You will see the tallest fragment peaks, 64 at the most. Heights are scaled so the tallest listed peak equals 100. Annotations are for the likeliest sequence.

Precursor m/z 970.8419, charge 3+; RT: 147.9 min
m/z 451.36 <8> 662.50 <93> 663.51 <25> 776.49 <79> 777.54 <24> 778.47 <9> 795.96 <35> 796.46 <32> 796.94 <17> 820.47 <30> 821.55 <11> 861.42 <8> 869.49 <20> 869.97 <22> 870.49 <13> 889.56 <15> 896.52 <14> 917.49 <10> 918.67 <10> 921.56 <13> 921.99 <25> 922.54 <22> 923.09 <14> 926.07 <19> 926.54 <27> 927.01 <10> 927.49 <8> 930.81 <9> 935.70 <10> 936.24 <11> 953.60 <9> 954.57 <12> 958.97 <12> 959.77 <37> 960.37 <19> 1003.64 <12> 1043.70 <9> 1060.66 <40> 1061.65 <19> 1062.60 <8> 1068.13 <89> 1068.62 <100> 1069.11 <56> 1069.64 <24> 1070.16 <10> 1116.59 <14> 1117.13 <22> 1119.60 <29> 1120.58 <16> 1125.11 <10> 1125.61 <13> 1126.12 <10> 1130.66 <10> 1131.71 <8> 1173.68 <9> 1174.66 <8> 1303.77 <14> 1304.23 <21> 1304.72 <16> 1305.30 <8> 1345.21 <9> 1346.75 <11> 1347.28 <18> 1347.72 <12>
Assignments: y1 (451.36); y3 (662.50); y4 (776.49); y5 (889.56); y6 (1003.64); y7 (1060.66); y8 (1173.68); y13^2 (896.52); b5 (820.47); b6 (917.49); b8 (1119.60); b12^2 (795.96); b13^2 (869.49); b14^2 (926.07); b15^2 (954.57); b17^2 (1068.13); b18^2 (1125.11); y9-NH3 (1303.77); y3 isotope (663.51); y4 isotope (777.54); b5 isotope (821.55); y7 isotope (1061.65); b8 isotope (1120.58); y8 isotope (1174.66)
Best hit: [iTRAQ8plex]-IEGSEPTTPFNLFIGNLNPNK[iTRAQ8plex]
Chance of being right: 99%
Modifications: an iTRAQ 8-plex tag on the N-terminus and an iTRAQ 8-plex tag on K21
Theoretical neutral mass: 2909.5748 Da
Explained intensity: 47%
Cleavages seen: 11 of 20
Protein match: Nucleolin (Ncl, P13383)
Protein positions: 302-322
Species: Rattus norvegicus
Measured neutral mass: 2909.504 Da

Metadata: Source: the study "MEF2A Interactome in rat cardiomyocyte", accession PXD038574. Sample organism: Rattus norvegicus. Experimental condition: strain: Sprague Dawley; material: primary neonatal cardiomyocytes; treatment: anti-Flag immunoprecipitation; medium: DMEM/F12 with 10% fetal bovine serum; mixed conditions: 3 Flag-MEF2A transfected and 3 non-transfected control IPs. Proteolytic enzyme: trypsin. These are CID spectra acquired on Orbitrap Fusion. The fragment scans are low resolution (about ±0.5 m/z).